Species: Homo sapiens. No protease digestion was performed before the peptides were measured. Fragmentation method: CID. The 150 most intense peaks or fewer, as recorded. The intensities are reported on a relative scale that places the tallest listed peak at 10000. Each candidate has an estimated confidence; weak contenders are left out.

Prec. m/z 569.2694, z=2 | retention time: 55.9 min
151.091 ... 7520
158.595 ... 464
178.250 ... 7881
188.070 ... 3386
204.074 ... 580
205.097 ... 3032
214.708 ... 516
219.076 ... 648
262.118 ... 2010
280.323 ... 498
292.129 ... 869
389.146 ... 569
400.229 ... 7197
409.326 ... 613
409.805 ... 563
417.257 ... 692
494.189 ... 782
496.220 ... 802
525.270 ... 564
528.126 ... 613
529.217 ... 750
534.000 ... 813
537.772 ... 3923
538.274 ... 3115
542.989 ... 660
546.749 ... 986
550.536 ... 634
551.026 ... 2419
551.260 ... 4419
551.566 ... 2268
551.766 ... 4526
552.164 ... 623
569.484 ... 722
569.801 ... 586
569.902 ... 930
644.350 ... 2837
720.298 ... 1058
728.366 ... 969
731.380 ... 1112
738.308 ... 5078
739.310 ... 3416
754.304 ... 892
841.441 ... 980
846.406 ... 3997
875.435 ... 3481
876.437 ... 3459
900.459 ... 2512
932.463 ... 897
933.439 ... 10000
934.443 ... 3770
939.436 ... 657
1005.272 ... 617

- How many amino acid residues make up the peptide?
  10 residues long.

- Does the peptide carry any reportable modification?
  Modifications to report: none.

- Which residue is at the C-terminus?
  It is tryptophan (W).

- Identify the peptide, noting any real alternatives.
  RAATPFSDSW (99%)

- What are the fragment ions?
  205.097 y1, 292.129 y2, 494.189 y4, 738.308 y6, 400.229 b4, 644.350 b6, 731.380 b7, 846.406 b8, 933.439 b9, 389.146 y3-18, 720.298 y6-18, 739.310 y6 M+1, 934.443 b9 M+1